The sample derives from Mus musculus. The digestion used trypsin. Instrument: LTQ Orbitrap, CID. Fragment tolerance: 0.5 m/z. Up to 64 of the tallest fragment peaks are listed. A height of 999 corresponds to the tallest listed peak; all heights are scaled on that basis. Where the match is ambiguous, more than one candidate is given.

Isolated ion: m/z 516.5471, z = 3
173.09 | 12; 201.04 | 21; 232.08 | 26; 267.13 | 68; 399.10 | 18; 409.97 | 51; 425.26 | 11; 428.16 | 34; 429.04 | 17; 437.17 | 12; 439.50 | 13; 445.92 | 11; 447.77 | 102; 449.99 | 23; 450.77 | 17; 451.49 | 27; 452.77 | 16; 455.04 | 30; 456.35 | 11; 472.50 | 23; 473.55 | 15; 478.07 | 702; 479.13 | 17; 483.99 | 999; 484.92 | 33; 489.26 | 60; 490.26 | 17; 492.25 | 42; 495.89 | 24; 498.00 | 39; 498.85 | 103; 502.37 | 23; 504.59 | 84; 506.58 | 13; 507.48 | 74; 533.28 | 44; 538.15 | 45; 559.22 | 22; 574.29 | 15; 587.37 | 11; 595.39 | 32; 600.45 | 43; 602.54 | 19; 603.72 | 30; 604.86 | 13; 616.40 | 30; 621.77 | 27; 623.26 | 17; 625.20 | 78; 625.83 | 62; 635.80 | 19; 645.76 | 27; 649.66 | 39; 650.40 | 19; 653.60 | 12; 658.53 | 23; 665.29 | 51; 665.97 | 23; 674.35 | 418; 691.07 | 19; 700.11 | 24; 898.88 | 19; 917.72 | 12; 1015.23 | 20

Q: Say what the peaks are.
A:
- 232.08: y2 +GR
- 533.28: y5 +PGF
- 267.13: y5^2+
- 447.77: y8^2+ +PPS[Phospho]
- 538.15: y9^2+ +T[Phospho]
- 595.39: y10^2+ +N
- 645.76: y11^2+ +T
- 674.35: y12^2+ +G
- 201.04: b2 +TV
- 489.26: y9-H3PO4^2+
- 625.20: y12-H3PO4^2+
- 498.85: b9-H2O^2+
- 483.99: p-H3PO4^3+

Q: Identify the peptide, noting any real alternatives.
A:
1. TVGTNT[Phospho]PPS[Phospho]PGFGR (confidence 99%)

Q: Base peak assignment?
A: Peak at m/z 483.99, assigned p-H3PO4^3+: the whole peptide after loss of phosphoric acid.

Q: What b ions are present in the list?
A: b2.